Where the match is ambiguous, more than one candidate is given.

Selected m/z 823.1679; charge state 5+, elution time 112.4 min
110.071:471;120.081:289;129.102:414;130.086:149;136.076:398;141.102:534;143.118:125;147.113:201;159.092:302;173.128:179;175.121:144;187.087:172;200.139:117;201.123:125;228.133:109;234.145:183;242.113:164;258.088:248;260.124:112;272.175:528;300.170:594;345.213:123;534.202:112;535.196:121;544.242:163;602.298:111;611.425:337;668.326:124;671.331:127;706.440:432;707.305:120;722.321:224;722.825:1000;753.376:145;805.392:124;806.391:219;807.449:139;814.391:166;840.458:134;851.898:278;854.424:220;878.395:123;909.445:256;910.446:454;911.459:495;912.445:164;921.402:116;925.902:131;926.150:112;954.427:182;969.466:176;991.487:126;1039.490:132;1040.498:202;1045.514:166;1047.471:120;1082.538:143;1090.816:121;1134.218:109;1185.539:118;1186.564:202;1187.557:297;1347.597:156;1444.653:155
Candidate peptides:
- LWLGDQEGSSTADRWYDEYHPEEDLQHTASDFVSK - 0.60
Assignments:
110.071:471 <immonium H>;120.081:289 <immonium F>;129.102:414 <y1-H2O+>;130.086:149 <y1-NH3+>;136.076:398 <immonium Y>;141.102:534 <none>;143.118:125 <none>;147.113:201 <y1+>;159.092:302 <immonium W>;173.128:179 <none>;175.121:144 <none>;187.087:172 <none>;200.139:117 <none>;201.123:125 <none>;228.133:109 <none>;234.145:183 <y2+>;242.113:164 <int STA-H2O>;258.088:248 <none>;260.124:112 <int STA>;272.175:528 <a2+>;300.170:594 <b2+>;345.213:123 <none>;534.202:112 <none>;535.196:121 <none>;544.242:163 <none>;602.298:111 <none>;611.425:337 <none>;668.326:124 <none>;671.331:127 <none>;706.440:432 <none>;707.305:120 <none>;722.321:224 <none>;722.825:1000 <none>;753.376:145 <y7+>;805.392:124 <none>;806.391:219 <none>;807.449:139 <none>;814.391:166 <none>;840.458:134 <none>;851.898:278 <b15++>;854.424:220 <y8+>;878.395:123 <none>;909.445:256 <none>;910.446:454 <none>;911.459:495 <none>;912.445:164 <none>;921.402:116 <none>;925.902:131 <none>;926.150:112 <none>;954.427:182 <none>;969.466:176 <none>;991.487:126 <y9+>;1039.490:132 <none>;1040.498:202 <none>;1045.514:166 <none>;1047.471:120 <none>;1082.538:143 <none>;1090.816:121 <y28+++>;1134.218:109 <none>;1185.539:118 <none>;1186.564:202 <none>;1187.557:297 <none>;1347.597:156 <none>;1444.653:155 <none>

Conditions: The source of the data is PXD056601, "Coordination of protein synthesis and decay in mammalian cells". The biological source of the sample is Mus musculus. Digestion was done with trypsin. Measured on Orbitrap Exploris 480 (HCD).